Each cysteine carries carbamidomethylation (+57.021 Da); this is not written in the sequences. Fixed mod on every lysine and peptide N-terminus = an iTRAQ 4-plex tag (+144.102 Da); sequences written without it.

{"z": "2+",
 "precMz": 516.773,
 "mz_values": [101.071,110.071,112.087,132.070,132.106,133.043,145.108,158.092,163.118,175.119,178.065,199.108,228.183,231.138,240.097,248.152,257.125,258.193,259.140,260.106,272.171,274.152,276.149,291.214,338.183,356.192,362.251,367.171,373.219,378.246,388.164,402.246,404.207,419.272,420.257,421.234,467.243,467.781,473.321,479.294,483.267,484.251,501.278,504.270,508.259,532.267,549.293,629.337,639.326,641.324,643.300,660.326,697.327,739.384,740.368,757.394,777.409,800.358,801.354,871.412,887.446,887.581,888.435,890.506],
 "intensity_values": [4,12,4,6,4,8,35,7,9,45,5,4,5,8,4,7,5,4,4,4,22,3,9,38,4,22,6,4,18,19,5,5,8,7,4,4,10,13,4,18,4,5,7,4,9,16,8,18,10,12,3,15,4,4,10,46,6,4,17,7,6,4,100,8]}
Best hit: MQQQPTR
Confidence in the match: firm
PTMs: only the fixed ones | Theoretical neutral mass: 1031.5304 Da | Bond coverage: 5 of 6 | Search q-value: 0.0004 | Protein: ATP-binding cassette sub-family F member 3 (Abcf3, Q8K268) | Location: 320-326 | Species: Mus musculus | Measured neutral mass: 1031.531 Da
What each peak is: y1 at 175.119 | y3 at 373.219 | y4 at 501.278 | y5 at 629.337 | y6 at 757.394 | b1 at 276.149 | b2 at 404.207 | b3 at 532.267 | b4 at 660.326 | y1-NH3 at 158.092 | y2-NH3 at 259.140 | y3-NH3 at 356.192 | y4-H2O at 483.267 | y4-NH3 at 484.251 | y6-H2O at 739.384 | y6-NH3 at 740.368 | b4-NH3 at 643.300 | a1 at 248.152 | a3 at 504.270 | p-NH3++ at 508.259 | immonium Q at 101.071 | immonium R-NH3 at 112.087 | cleaved tag at 145.108

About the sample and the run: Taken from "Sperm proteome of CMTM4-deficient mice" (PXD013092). Organism: Mus musculus. Sample details: material: sperm; itraq mix: Cmtm4 knockout and wild type. Digestion of the proteins employed trypsin. Mass spectrometer: Q Exactive.